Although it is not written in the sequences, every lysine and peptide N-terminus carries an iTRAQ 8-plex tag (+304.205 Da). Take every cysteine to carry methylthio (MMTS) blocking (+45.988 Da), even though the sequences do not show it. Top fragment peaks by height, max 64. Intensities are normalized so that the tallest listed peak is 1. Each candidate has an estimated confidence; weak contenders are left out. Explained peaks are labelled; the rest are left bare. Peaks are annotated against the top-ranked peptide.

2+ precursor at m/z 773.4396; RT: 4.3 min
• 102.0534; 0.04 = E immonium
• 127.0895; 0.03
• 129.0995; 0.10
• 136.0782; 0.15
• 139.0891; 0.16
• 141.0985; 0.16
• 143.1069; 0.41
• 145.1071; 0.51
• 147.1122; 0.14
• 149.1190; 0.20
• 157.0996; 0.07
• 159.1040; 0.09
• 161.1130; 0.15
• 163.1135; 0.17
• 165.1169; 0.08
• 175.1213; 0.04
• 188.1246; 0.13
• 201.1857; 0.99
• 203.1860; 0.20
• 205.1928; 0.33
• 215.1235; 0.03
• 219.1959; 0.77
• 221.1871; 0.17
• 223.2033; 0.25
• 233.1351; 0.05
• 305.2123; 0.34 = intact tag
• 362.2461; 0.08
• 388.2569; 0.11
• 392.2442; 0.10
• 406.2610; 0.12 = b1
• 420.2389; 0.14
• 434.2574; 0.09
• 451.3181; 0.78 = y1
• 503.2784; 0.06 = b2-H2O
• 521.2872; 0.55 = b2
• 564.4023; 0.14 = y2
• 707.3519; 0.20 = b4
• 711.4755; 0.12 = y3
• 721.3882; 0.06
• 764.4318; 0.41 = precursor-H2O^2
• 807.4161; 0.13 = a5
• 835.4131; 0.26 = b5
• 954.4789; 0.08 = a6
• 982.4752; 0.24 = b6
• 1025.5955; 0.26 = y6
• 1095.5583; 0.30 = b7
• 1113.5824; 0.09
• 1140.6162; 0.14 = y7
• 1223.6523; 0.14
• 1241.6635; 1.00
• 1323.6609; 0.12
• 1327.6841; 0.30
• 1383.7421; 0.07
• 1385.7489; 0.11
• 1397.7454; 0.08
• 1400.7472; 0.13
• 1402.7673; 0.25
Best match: TDGEQFLK
Assignment confidence: 0.99
Formula: C55[13C]14H112N16[15N]2O21
Precursor mass error: -0.9 ppm
Intensity explained: 34%
Bonds covered: 6 of 7
Precursor neutral mass: 1544.865 Da

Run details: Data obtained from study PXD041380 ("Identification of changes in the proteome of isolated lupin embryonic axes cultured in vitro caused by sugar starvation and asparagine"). Species in the dataset: Lupinus albus and Lupinus mutabilis. Recorded for this sample: material: embryonic axes; time: 96 h in vitro culture; medium: Heller medium. The protease used was trypsin. The peptides were measured on Q Exactive.